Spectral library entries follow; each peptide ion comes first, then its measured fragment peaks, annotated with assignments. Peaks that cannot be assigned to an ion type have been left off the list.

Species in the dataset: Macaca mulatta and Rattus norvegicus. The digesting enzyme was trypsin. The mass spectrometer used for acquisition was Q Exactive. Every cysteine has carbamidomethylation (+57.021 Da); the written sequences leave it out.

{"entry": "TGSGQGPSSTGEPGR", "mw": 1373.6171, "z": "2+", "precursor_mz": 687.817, "msms": [[101.071, 8, "immonium Q"], [159.076, 8, "b2"], [175.119, 24, "y1"], [285.118, 7, "b4-18"], [329.192, 74, "y3"], [431.186, 7, "b5"], [444.216, 7, "y9^2+"], [470.197, 6, "b6-18"], [515.254, 17, "y5"], [616.302, 24, "y6"], [678.812, 18, "parent-18^2+"], [703.331, 18, "y7"], [790.372, 5, "y8"], [887.422, 59, "y9"], [944.443, 100, "y10"]]}
Conf.: firm, 99%

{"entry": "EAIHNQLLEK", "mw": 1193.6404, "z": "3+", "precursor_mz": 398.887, "msms": [[84.045, 31, "immonium E-18"], [84.081, 36, "immonium K-17"], [86.097, 100, "immonium L/I"], [87.056, 3, "immonium N"], [101.071, 6, "immonium Q"], [102.055, 12, "a1"], [110.071, 21, "immonium H"], [129.102, 41, "y1-18"], [130.086, 19, "y1-17"], [147.112, 32, "y1"], [173.092, 4, "a2"], [183.076, 4, "b2-18"], [215.139, 8, "LE-28 internal"], [243.132, 4, "LE internal"], [251.150, 5, "IH internal"], [252.107, 6, "HN internal"], [258.144, 23, "y2-18"], [274.134, 3, "b5-18^2+"], [276.155, 14, "y2"], [389.239, 25, "y3"], [432.731, 3, "y7-17^2+"], [433.219, 10, "b4-18"], [441.246, 7, "y7^2+"], [493.250, 3, "IHNQ internal"], [502.322, 7, "y4"], [547.261, 18, "b5-18"], [613.350, 3, "y5-17"], [675.317, 15, "b6-18"], [744.425, 4, "y6"]]}
Conf.: firm, 99%

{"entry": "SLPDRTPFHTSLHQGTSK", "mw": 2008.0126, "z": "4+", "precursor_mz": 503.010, "msms": [[147.112, 17, "y1"], [173.128, 100, "a2"], [201.123, 14, "b2"], [213.087, 4, "PD internal"], [234.145, 6, "y2"], [392.215, 10, "y4"], [452.981, 6, "y16^4+"], [453.229, 6, "y16^4+ iso1"], [520.263, 11, "y5"], [548.280, 5, "y10^2+"], [567.791, 5, "b10-18^2+"], [576.792, 6, "b10^2+"], [603.639, 18, "y16^3+"], [657.326, 11, "y6"], [670.341, 4, "b6"], [714.354, 21, "PDRTPF internal"], [770.404, 5, "y7"], [857.445, 11, "y8"], [958.491, 14, "y9"], [1152.579, 5, "b10"]]}
Conf.: firm, 99%

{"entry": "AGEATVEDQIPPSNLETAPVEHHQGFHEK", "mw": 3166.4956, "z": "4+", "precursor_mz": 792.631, "msms": [[229.118, 15, "VE internal"], [244.092, 31, "DQ internal"], [258.108, 31, "b3"], [373.134, 16, "EDQ internal"], [412.179, 13, "b5-18"], [413.219, 16, "y3"], [509.268, 15, "PPSNL internal"], [511.248, 38, "b6-18"], [560.289, 47, "y4"], [617.309, 15, "y5"], [638.313, 16, "PPSNLE internal"], [672.822, 14, "y11^2+"], [718.679, 63, "y19^3+"], [719.015, 100, "y19^3+ iso1"], [758.882, 14, "y13^2+"], [823.390, 16, "y14^2+"], [880.436, 13, "y23^3+"], [882.427, 45, "y7"], [901.391, 52, "b9"], [971.456, 14, "y17-18^2+"], [980.465, 13, "y17^2+"], [996.462, 37, "b10-18"], [1014.469, 49, "b10"], [1019.485, 18, "y8"], [1020.491, 34, "y18-17^2+"], [1028.988, 16, "y18^2+"], [1069.006, 17, "y19-17^2+"], [1077.520, 74, "y19^2+"], [1344.633, 37, "y11"]]}
Conf.: firm, 99%

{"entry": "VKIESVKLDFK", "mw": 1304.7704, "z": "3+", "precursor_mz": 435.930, "msms": [[102.055, 10, "immonium E"], [120.081, 47, "immonium F"], [129.102, 100, "y1-18"], [130.086, 12, "y1-17"], [147.112, 20, "y1"], [228.169, 4, "b2"], [294.180, 20, "y2"], [522.291, 5, "y4"], [650.375, 5, "y5"], [836.477, 6, "y7"], [965.538, 7, "y8"]]}
Conf.: firm, 99%